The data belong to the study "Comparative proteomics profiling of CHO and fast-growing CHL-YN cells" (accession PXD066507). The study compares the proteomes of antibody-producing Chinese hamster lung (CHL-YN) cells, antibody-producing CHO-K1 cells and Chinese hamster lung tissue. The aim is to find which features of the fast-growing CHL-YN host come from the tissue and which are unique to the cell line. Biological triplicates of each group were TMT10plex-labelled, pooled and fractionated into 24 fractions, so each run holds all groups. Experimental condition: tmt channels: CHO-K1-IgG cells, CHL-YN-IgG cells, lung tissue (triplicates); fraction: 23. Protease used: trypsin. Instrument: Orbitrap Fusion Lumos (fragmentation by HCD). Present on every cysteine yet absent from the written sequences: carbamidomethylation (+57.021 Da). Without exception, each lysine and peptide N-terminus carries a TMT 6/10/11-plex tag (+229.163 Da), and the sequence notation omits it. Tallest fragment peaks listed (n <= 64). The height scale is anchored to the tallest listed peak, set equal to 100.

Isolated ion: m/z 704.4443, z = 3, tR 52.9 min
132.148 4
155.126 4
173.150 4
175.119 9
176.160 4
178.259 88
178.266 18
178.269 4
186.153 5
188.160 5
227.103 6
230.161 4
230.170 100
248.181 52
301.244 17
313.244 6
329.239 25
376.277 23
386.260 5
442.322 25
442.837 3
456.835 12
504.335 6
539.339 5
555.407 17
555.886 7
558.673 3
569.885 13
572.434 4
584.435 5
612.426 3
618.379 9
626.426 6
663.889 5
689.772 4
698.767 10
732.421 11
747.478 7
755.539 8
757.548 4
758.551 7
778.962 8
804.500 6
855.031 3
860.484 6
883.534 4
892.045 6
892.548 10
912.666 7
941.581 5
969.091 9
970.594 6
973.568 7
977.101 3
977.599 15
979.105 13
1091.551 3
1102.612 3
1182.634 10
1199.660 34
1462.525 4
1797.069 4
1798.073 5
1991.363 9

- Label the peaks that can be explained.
  376.277,y1
504.335,y2
618.379,y3
732.421,y4
860.484,y5
973.568,y6
1102.612,y7
1199.660,y8
778.962,y9(2+)
892.045,y11(2+)
329.239,b1
442.322,b2
555.407,b3
912.666,b4
456.835,b4(2+)
569.885,b6(2+)
626.426,b7(2+)
747.478,b9(2+)
804.500,b10(2+)
1182.634,y8-17
883.534,y11-17(2+)
301.244,a1
698.767,precursor-17(3+)
584.435,internal LIK
230.170,tag ion
892.548,y11(2+) isotope

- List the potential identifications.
  VLIKPELQNNQK (99%)

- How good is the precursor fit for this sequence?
  The error is +1.3 ppm, given a calculated m/z of 704.4434.

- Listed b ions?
  b1, b2, b3, b4, b6, b7, b9 and b10.

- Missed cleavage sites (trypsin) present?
  No site was missed.

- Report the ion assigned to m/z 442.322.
  m/z 442.322, ion b2, the first 2 residues (VL), charge 1+.